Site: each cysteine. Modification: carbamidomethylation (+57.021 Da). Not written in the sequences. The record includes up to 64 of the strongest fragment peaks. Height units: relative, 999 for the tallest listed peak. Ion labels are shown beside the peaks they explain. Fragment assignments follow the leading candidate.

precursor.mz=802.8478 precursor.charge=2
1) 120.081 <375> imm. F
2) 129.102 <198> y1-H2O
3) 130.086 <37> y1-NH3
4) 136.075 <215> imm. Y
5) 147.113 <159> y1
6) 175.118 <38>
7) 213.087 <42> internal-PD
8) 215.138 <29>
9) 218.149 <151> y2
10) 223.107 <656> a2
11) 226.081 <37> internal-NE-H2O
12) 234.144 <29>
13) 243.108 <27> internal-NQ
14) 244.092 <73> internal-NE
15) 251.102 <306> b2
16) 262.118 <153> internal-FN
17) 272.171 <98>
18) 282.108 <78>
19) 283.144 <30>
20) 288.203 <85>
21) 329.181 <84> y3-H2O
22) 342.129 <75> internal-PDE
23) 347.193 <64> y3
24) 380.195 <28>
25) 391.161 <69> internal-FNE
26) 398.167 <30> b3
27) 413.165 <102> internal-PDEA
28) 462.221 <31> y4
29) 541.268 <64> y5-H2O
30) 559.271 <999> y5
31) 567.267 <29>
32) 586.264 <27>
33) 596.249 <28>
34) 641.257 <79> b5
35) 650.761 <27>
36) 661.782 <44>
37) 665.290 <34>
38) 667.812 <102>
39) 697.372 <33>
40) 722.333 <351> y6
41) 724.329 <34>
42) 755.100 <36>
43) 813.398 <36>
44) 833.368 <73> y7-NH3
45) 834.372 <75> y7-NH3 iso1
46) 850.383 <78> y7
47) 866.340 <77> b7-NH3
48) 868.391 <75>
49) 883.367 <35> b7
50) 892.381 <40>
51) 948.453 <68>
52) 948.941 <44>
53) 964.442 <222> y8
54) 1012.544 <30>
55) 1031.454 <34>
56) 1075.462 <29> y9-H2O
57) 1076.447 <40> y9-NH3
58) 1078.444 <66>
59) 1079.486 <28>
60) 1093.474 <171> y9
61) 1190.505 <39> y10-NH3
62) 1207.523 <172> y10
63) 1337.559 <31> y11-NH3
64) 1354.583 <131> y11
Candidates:
- SYFNENQYPDEAK	99%
Modifications: none
Monoisotopic mass: 1603.6791 Da
Error: +1.2 ppm
Order not shown by the fragments: S1-Y2

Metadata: Organism(s): Homo sapiens. Sample details: strain: K562; treatment: none (nuclear proteome); extract: nuclear extract, FASP digest; method: label-free, SAX fractionation; fraction: SAX pH 3. Fragmented by HCD.